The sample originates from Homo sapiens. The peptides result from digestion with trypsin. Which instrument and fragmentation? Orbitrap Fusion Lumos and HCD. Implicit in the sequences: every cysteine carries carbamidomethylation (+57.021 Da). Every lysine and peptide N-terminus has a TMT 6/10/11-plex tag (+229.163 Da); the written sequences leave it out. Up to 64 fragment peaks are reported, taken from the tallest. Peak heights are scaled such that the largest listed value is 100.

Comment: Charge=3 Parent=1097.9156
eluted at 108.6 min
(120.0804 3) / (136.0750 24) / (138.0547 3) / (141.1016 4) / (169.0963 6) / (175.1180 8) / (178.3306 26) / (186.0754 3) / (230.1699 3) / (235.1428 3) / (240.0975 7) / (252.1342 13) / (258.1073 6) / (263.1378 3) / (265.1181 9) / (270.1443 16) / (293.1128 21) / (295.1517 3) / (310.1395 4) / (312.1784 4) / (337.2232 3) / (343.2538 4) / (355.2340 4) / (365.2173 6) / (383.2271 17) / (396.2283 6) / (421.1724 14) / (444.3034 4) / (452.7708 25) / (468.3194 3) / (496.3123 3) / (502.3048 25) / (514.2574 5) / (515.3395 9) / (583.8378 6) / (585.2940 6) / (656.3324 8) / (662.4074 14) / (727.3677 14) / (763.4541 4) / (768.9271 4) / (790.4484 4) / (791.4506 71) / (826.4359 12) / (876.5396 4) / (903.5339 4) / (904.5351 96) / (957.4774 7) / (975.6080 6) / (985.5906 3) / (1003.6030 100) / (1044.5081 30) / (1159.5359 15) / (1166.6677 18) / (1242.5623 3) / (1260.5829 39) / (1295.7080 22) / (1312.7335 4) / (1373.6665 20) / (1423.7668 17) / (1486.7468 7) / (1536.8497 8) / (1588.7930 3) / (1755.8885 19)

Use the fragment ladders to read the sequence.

Precursor neutral mass is 3290.725 Da (m/z 1097.9156, charge state 3+).

y ladder from the C-terminus, baseline water + proton = 19.018:
y1 175.1180: +156.1002 = R
y2 312.1784: +137.0604 = H
y4 514.2574: +202.0790 = a mass that would fit A + M, or T + T
y5 585.2940: +71.0366 = A
y6 656.3324: +71.0384 = A
y7 727.3677: +71.0353 = A
y8 826.4359: +99.0682 = V
y9 957.4774: +131.0415 = M
y10 1044.5081: +87.0307 = S
y11 1159.5359: +115.0278 = D
y12 1260.5829: +101.0470 = T
y13 1373.6665: +113.0836 = L/I
y14 1486.7468: +113.0803 = L/I
y 1755.8885: +269.1417 = a stretch of undetermined residues
Step from the last y ion to MH+: 1535.84 = a stretch of undetermined residues

Beginning at a proton (1.007), read the b ions from the N-terminus:
b1 343.2538: +342.2465 = L/I with the terminal +229.16
b2 444.3034: +101.0496 = T
b3 515.3395: +71.0361 = A
b4 662.4074: +147.0679 = F
b5 791.4506: +129.0432 = E
b6 904.5351: +113.0845 = L/I
b7 1003.6030: +99.0679 = V
b8 1166.6677: +163.0647 = Y
b9 1295.7080: +129.0403 = E
b10 1423.7668: +128.0588 = Q
b11 1536.8497: +113.0829 = L/I

That gives LTAFELVYEQL<269.1417>LLTDSMVAAA<202.0790>HR; these steps do not settle the rest. L stands for leucine or isoleucine, which have the same mass.

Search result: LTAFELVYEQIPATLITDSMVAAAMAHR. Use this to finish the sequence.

The gap of 269.1417 is PAT, calculated 269.138.
The gap of 202.0790 is MA, calculated 202.078.
Whole peptide: calculated 3290.725 Da, measured 3290.725.

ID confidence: firm
Annotated peaks: 1003.6030 = b7 | 904.5351 = b6 | 791.4506 = b5 | 1260.5829 = y12 | 1044.5081 = y10 | 136.0750 = imm Y | 1295.7080 = b9 | 293.1128 = internal-YE | 1373.6665 = y13 | 1755.8885 = y17 | 1166.6677 = b8 | 383.2271 = internal-IPAT | 1423.7668 = b10 | 270.1443 = internal-PAT | 1159.5359 = y11 | 662.4074 = b4 | 421.1724 = internal-YEQ | 727.3677 = y7 | 252.1342 = internal-PAT-H2O | 826.4359 = y8 | 515.3395 = b3 | 265.1181 = internal-YE-CO | 656.3324 = y6 | 1536.8497 = b11 | 175.1180 = y1 | 240.0975 = internal-EQ-H2O | 1486.7468 = y14 | 957.4774 = y9 | 169.0963 = internal-PA | 258.1073 = internal-EQ | 585.2940 = y5 | 975.6080 = a7 | 514.2574 = y4 | 343.2538 = b1 | 763.4541 = a5 | 444.3034 = b2 | 876.5396 = a6 | 141.1016 = internal-PA-CO | 312.1784 = y2 | 235.1428 = internal-VY-CO | 496.3123 = internal-PATLI | 295.1517 = y2-NH3 | 1242.5623 = y12-H2O | 263.1378 = internal-VY | 985.5906 = b7-H2O | 230.1699 = intact tag | 120.0804 = imm F